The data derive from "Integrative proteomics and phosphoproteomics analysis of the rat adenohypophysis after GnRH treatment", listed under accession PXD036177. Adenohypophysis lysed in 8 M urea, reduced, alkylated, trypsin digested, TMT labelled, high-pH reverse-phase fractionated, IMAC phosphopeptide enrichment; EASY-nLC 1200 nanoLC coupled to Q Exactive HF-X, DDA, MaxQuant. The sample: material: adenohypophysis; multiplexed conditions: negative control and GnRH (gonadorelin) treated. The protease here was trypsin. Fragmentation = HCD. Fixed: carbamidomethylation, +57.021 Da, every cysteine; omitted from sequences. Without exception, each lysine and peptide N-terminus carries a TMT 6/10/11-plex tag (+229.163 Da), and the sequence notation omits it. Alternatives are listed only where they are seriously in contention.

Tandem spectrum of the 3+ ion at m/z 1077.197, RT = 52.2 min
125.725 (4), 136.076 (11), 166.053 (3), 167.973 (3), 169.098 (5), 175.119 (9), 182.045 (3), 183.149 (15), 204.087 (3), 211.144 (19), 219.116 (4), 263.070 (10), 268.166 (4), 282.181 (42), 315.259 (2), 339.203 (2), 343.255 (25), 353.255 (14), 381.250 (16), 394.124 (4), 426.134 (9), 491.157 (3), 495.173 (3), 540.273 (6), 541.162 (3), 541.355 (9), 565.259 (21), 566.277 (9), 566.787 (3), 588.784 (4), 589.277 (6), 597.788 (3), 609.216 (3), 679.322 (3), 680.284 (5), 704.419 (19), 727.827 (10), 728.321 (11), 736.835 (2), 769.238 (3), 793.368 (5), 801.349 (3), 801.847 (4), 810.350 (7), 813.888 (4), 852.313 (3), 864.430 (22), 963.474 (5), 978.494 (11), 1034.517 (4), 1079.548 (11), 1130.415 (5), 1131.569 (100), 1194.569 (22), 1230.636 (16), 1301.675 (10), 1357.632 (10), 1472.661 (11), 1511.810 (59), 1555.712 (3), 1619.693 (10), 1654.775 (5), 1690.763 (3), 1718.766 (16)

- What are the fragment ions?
  136.076 = Imm-Y, 169.098 = int(PA), 175.119 = y1, 183.149 = int(PL-CO), 211.144 = int(PL), 263.070 = int(DM(+15.99)), 268.166 = int(AVP), 282.181 = int(PLA), 315.259 = a1, 339.203 = int(AVPA), 343.255 = b1, 381.250 = int(VPLA), 394.124 = int(DYD), 426.134 = int(YDM(+15.99)), 491.157 = int(CNTD), 495.173 = int(TDYD), 541.162 = int(DYDM(+15.99)), 541.355 = b3, 565.259 = y5, 680.284 = y6, 704.419 = b4, 793.368 = y7, 963.474 = y9, 978.494 = b6, 1034.517 = y10, 1079.548 = b7, 1131.569 = y11, 1194.569 = b8, 1230.636 = y12, 1301.675 = y13, 1357.632 = b9, 1472.661 = b10, 1511.810 = y15, 1619.693 = b11, 1654.775 = b12-CH4SO, 1690.763 = a12, 1718.766 = b12

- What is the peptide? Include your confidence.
  LPTYCNTDYDM(+15.99)VPLAVPAVALDSSTDR 99%

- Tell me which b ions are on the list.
  b1, b3, b4, b6, b7, b8, b9, b10, b11 and b12.

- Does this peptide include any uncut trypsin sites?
  Missed sites: 0.

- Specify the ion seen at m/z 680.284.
  It is y6 at m/z 680.284: the last 6 residues (DSSTDR), charge 1+.

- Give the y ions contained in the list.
  y1, y5, y6, y7, y9, y10, y11, y12, y13 and y15.